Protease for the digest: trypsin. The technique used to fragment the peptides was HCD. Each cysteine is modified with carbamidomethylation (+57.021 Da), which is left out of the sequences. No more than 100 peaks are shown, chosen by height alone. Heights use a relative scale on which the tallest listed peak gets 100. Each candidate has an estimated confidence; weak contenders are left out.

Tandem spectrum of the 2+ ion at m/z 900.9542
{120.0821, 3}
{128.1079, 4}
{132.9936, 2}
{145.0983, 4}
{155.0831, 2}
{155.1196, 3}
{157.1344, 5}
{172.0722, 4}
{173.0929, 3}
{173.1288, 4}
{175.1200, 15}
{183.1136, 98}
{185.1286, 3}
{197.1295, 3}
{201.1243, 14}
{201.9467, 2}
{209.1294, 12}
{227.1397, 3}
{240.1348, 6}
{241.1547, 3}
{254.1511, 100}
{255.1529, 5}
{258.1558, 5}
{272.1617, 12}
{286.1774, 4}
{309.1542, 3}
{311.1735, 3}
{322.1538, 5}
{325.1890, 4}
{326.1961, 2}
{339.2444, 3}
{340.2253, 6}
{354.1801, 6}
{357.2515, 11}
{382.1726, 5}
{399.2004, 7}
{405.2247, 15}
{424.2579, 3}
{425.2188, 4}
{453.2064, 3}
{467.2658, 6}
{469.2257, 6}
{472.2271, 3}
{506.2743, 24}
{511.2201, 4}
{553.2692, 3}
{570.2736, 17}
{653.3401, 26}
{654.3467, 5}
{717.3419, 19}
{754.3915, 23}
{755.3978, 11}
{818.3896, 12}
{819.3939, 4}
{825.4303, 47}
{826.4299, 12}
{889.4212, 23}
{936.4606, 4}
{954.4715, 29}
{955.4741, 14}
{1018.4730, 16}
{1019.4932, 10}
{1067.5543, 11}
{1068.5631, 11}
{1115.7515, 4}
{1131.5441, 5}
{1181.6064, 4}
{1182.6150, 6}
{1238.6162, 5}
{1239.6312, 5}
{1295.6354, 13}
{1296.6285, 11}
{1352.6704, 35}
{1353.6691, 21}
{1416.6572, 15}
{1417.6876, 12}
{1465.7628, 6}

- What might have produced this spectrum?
  VTALGGGNLEATFTFM[Oxidation]R, probability 0.99

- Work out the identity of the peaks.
  y1 = 175.12, y2 = 322.15, y3 = 469.23, y4 = 570.27, y5 = 717.34, y6 = 818.39, y7 = 889.42, y8 = 1018.47, y9 = 1131.54, y13 = 1416.66, b2 = 201.12, b3 = 272.16, y2-CH4SO = 258.16, y3-CH4SO = 405.22, y4-CH4SO = 506.27, y5-CH4SO = 653.34, y6-CH4SO = 754.39, y7-CH4SO = 825.43, y8-CH4SO = 954.47, y10-CH4SO = 1181.61, y11-CH4SO = 1238.62, y12-CH4SO = 1295.64, y13-CH4SO = 1352.67, b2-H2O = 183.11, b3-H2O = 254.15, b5-H2O = 424.26, b12-NH3 = 1067.55, a2 = 173.13, int(TA-CO) = 145.10, int(TA-H2O) = 155.08, int(AL-CO) = 157.13, int(GN) = 172.07, int(TA) = 173.09, int(AL) = 185.13, int(TAL) = 286.18, F immonium = 120.08, b3-H2O isotope = 255.15, y5-CH4SO isotope = 654.35, y6-CH4SO isotope = 755.40, y6 isotope = 819.39, y7-CH4SO isotope = 826.43, y8-CH4SO isotope = 955.47, b12-NH3 isotope = 1068.56, y12-CH4SO isotope = 1296.63, y13-CH4SO isotope = 1353.67

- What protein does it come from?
  Odorant-binding protein 2a (OBP2A, Q9NY56), residues 54 to 70.

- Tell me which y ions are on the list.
  y1, y2, y3, y4, y5, y6, y7, y8, y9 and y13.

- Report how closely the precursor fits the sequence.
  We calculate m/z 900.9511, so the error is +3.5 ppm.

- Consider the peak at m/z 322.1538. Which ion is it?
  The annotation at m/z 322.1538 is y2, which stands for the last 2 residues (MR), charge 1+.